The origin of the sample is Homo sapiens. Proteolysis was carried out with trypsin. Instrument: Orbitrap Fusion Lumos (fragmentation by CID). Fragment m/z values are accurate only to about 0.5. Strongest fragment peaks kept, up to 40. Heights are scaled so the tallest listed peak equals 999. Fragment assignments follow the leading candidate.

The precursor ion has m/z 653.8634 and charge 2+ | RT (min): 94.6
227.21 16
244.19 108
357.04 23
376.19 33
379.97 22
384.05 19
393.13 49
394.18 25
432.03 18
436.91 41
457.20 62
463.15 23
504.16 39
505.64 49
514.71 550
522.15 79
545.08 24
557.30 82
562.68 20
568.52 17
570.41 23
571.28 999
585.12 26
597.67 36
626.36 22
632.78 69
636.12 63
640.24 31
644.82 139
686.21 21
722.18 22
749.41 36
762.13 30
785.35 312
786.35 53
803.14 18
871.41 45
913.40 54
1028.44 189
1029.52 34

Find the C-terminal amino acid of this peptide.
That is phenylalanine (F).

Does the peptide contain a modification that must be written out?
Yes: a TMT 6/10/11-plex tag on the N-terminus.

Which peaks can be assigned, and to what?
- 457.20: b2
- 504.16: y4-H2O
- 522.15: y4
- 557.30: a3
- 585.12: b3
- 644.82: prec-H2O++
- 686.21: b4
- 722.18: y6
- 785.35: b5
- 786.35: b5 isotope
- 913.40: b6
- 1028.44: b7
- 1029.52: b7 isotope

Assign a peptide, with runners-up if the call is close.
(tmt)-VQQTVQDLF - confident